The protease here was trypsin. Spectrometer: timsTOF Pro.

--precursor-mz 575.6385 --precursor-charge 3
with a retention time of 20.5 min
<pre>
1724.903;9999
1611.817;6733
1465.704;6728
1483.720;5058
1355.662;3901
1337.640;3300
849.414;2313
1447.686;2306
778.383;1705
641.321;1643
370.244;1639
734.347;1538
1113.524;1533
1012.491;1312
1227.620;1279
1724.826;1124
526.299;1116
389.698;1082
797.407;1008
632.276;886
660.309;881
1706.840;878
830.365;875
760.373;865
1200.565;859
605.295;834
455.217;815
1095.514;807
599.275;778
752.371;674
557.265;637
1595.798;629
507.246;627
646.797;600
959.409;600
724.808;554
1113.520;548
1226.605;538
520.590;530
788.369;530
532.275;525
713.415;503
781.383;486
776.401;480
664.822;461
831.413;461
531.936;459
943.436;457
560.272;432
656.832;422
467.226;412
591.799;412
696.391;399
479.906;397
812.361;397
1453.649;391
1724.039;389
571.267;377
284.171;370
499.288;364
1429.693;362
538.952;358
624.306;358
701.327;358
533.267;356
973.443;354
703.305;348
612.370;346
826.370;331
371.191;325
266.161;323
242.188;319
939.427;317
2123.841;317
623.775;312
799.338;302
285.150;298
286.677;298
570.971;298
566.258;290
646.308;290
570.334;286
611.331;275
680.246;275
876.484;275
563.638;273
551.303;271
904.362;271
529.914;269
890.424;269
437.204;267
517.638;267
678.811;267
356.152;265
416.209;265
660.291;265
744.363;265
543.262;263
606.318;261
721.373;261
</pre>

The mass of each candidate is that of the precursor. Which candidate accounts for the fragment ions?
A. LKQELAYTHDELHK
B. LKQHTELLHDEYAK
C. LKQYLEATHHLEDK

Candidate A, LKQELAYTHDELHK.

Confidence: 0.99
Fragment matches: 284.171 y2 | 526.299 y4 | 641.321 y5 | 778.383 y6 | 389.698 y6²⁺ | 1113.524 y9 | 557.265 y9²⁺ | 1226.605 y10 | 1355.662 y11 | 1483.720 y12 | 1611.817 y13 | 242.188 b2 | 370.244 b3 | 499.288 b4 | 612.370 b5 | 664.822 b11²⁺ | 721.373 b12²⁺ | 266.161 y2-H2O | 624.306 y5-NH3 | 760.373 y6-H2O | 1095.514 y9-H2O | 605.295 y10-NH3²⁺ | 1337.640 y11-H2O | 1465.704 y12-H2O | 797.407 y13-H2O²⁺ | 591.799 b10-NH3²⁺ | 781.383 b13-NH3²⁺ | 1724.903 parent | 371.191 QEL internal